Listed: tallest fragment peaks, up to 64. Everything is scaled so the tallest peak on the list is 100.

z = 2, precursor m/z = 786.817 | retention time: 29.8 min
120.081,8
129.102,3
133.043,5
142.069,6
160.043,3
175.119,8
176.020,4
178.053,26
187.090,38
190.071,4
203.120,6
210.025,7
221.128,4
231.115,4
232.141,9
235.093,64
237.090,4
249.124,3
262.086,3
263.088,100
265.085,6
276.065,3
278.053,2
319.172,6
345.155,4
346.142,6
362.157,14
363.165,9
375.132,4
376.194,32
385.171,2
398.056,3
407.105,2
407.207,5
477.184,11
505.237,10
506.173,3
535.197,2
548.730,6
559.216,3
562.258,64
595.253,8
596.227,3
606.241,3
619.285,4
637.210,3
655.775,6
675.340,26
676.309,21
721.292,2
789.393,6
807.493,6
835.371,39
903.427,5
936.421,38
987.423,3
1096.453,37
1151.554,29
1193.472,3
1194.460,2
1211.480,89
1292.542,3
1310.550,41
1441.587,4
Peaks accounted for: {"263.09": "b2+", "1211.48": "y11+", "562.26": "y6+", "235.09": "a2+", "1310.55": "y12+", "835.37": "y8+", "936.42": "y9+", "1096.45": "y10+", "376.19": "y4+", "675.34": "y7+", "362.16": "b3+", "477.18": "b4+", "505.24": "y5+", "232.14": "y2+", "175.12": "y1+", "203.12": "internal MV-CO", "655.78": "y12++", "319.17": "y3+", "548.73": "y10++", "346.14": "internal MVD", "133.04": "immonium C(cam)", "375.13": "internal VDC[+57.0215]", "1441.59": "y13+", "231.12": "internal MV", "1292.54": "y12-H2O+", "606.24": "y11++", "637.21": "b5+", "276.07": "internal DC[+57.0215]", "1193.47": "y11-H2O+", "506.17": "internal MVDC[+57.0215]", "262.09": "internal C[+57.0215]T", "535.20": "internal C[+57.0215]TC[+57.0215]L", "721.29": "y13++", "1194.46": "y11-NH3+"}
Leading candidate: MMVDC[+57.0215]TC[+57.0215]LGEGSGR - confident
Modified residues: carbamidomethylation on C5 and carbamidomethylation on C7
Calculated mass: 1571.6201 Da
Matched intensity: 74%
Cleavages seen: 13 of 13
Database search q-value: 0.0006
Source protein: Fibronectin (FN1, P02751)
Organism: Homo sapiens
Neutral mass: 1571.619 Da
Specificity: one end was not made by the enzyme

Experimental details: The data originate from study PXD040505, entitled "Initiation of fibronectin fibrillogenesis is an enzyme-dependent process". Origin (species): Homo sapiens. The study asks whether fibronectin fibril formation starts with an enzyme-dependent step before force transmission, namely fibronectin oxidation by lysyl oxidase family members. Mass spectrometry was used to detect oxidation of lysine residues on fibronectin. Digestion of the proteins employed trypsin. The technique used to fragment the peptides was HCD.